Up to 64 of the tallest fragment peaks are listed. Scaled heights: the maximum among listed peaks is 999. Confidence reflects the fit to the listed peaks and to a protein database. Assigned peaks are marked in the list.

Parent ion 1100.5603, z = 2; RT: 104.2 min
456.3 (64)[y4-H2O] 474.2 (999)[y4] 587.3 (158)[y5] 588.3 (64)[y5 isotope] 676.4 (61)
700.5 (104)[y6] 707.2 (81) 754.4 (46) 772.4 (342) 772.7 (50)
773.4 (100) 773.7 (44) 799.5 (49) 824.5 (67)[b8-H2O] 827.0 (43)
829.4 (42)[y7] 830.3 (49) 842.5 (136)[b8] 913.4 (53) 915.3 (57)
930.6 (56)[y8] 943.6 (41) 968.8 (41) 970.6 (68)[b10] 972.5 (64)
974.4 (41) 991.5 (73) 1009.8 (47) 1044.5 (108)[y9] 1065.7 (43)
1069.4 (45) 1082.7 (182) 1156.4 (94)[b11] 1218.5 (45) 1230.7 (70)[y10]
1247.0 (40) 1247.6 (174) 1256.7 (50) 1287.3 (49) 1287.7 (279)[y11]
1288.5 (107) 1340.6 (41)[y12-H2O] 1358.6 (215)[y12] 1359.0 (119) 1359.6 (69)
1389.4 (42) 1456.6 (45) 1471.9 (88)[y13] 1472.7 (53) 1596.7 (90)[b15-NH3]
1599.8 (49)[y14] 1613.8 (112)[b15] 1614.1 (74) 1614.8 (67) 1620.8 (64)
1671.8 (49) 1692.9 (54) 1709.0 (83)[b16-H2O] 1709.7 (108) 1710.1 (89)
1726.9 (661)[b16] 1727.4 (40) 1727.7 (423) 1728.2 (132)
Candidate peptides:
* VLTTDAQIAGWNTELLPSDR (0.99)
Monoisotopic mass: 2199.1172 Da; Error: -5.0 ppm; Bond coverage: 11 of 19; Species: Prymnesium parvum; Neutral mass: 2199.106 Da; Residues whose order the peaks leave open: V1-A6, P17-R20

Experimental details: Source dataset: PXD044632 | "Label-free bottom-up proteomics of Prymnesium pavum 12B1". The material is from Prymnesium parvum. Peptides were generated by digestion with trypsin. Recorded with CID fragmentation (instrument: Orbitrap Fusion). MS2 resolution: low (0.5 m/z tolerance).